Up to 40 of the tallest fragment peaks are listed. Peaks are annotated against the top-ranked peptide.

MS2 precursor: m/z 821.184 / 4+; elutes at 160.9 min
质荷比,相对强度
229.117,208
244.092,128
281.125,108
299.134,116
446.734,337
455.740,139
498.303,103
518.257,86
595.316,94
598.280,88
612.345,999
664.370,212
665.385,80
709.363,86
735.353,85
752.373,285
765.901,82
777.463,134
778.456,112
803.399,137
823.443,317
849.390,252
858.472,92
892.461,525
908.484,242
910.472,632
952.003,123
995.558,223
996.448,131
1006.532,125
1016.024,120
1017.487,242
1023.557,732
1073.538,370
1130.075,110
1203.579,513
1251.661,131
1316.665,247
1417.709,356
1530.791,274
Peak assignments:
  518.257 y5+
  803.399 y7+
  1017.487 y9+
  1203.579 y10+
  1316.665 y11+
  1417.709 y12+
  709.363 y12++
  1530.791 y13+
  765.901 y13++
  908.484 y16++
  952.003 y17++
  1016.024 y18++
  1073.538 y19++
  1130.075 y20++
  498.303 b4+
  612.345 b5+
  823.443 b7+
  910.472 b8+
  455.740 b8++
  1023.557 b9+
  1251.661 b11+
  595.316 b5-NH3+
  892.461 b8-H2O+
  446.734 b8-H2O++
  1006.532 b9-NH3+
  995.558 a9+
  229.117 internal-VE
  244.092 internal-EN
  281.125 internal-PNS-H2O
  299.134 internal-PNS
Candidate peptides:
- IRVENPNSLLDQSTALLTLWVDREGENAK (0.99)
Chemical formula: C142H233N41O48
Calculated mass: 3280.7052 Da
Bond coverage: 16 of 28
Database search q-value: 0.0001
Residues the ladder does not order: I1-E4, P6-N7, T14-L16, V21-D22, R23-E24, G25-K29

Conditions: The proteins underwent trypsin digestion. Acquisition instrument: Q Exactive Plus.